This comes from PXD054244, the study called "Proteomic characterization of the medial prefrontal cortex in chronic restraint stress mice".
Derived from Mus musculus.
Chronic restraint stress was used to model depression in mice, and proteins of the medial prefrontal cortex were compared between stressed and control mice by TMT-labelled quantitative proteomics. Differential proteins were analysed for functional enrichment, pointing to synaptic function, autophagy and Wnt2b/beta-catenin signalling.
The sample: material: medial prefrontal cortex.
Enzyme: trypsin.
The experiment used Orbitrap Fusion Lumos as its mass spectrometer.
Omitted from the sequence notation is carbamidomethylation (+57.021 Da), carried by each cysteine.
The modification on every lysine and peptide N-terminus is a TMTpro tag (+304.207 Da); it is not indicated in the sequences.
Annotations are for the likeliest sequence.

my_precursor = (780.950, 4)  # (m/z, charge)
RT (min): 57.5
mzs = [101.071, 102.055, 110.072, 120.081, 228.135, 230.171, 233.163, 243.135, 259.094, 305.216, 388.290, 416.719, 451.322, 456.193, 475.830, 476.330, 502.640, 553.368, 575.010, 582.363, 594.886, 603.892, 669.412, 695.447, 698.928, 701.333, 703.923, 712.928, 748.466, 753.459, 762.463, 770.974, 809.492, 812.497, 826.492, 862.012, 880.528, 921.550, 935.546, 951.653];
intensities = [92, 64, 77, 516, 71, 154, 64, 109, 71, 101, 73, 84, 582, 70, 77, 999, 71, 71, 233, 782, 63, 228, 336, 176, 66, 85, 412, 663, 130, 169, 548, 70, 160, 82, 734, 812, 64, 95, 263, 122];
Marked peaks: y1 +K at 451.322, y2 +M at 582.363, y3 +L at 695.447, y4 +N at 809.492, y5 +A at 880.528, b3 +TLK at 951.653, b3++ at 476.330, b5++ +PG at 553.368, b6++ +T at 603.892, b7++ +M at 669.412, b8++ +S at 712.928, b9++ +V at 762.463, b10++ +Q at 826.492, b11++ +A at 862.012, b12++ +F at 935.546, b6-H2O++ at 594.886, b8-H2O++ at 703.923, b9-H2O++ at 753.459, internal-VQ at 228.135, internal-LE at 243.135, internal-EE at 259.094, imm Q at 101.071, imm E at 102.055, imm F at 120.081, whole tag at 305.216
Proposed peptide: TLKPGTMSVQAFLEEANLMK
Confidence: 99%
Could also be: none found
Modified residues: only the fixed ones; Bonds covered: 14 of 19; Protein match: Tyrosine-protein kinase Lyn (Lyn, P25911); Residues: 276-295